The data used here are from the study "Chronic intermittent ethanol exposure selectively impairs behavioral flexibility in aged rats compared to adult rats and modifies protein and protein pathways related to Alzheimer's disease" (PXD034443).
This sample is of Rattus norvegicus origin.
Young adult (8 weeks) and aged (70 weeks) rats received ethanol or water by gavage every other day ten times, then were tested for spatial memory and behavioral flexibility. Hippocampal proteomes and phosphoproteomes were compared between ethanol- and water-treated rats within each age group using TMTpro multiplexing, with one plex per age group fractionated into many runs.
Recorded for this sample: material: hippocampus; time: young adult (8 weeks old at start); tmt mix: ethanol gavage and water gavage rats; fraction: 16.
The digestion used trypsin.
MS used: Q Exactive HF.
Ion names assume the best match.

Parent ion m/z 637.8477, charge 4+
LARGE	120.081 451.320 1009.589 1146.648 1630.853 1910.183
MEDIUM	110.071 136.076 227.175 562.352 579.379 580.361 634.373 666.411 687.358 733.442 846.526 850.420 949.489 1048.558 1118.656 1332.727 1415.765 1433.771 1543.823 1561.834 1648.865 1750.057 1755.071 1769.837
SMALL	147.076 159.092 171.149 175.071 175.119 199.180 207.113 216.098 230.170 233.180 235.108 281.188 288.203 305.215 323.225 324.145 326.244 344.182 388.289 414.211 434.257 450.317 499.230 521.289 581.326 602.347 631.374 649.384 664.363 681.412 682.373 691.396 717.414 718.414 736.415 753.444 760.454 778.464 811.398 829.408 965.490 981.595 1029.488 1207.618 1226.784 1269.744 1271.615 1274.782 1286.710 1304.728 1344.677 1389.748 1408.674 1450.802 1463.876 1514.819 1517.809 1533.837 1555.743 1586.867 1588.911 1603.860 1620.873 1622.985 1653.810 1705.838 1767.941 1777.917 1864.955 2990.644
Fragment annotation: 451.32 (y1) | 579.38 (y2) | 666.41 (y3) | 753.44 (y4) | 434.26 (b1) | 521.29 (b2) | 634.37 (b3) | 733.44 (b4) | 846.53 (b5) | 1009.59 (b6) | 1146.65 (b7) | 1332.73 (b8) | 1433.77 (b9) | 1561.83 (b10) | 1648.87 (b11) | 562.35 (y2-NH3) | 649.38 (y3-NH3) | 736.42 (y4-NH3) | 949.49 (y13-NH3++) | 1415.77 (b9-H2O) | 1543.82 (b10-H2O) | 1630.85 (b11-H2O) | 1777.92 (b12-H2O) | 1864.96 (b13-H2O) | 981.60 (a6) | 1118.66 (a7) | 1304.73 (a8) | 1533.84 (a10) | 1620.87 (a11) | 147.08 (SS-CO internal) | 175.07 (SS internal) | 207.11 (SF-CO internal) | 216.10 (QS internal) | 235.11 (SF internal) | 324.15 (HW internal) | 326.24 (LVL internal) | 414.21 (LYH internal) | 110.07 (immonium H) | 120.08 (immonium F) | 136.08 (immonium Y) | 159.09 (immonium W) | 305.22 (whole tag)
Ranked matches:
#1 (tmtpro)-ESLVLYHWTQSFSSQK(tmtpro) (very high)
Modifications: a TMTpro tag on the N-terminus and a TMTpro tag on K16
Chemical formula: C105[13C]14H180N24[15N]4O33
Calculated mass: 2547.3619 Da
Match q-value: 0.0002
Protein match: Ganglioside-induced differentiation-associated protein 1-like 1 (Gdap1l1, B4F774)
Position in protein: 56-71
Taxon: Rattus norvegicus
Observed mass: 2547.362 Da
Residues whose order the peaks leave open: none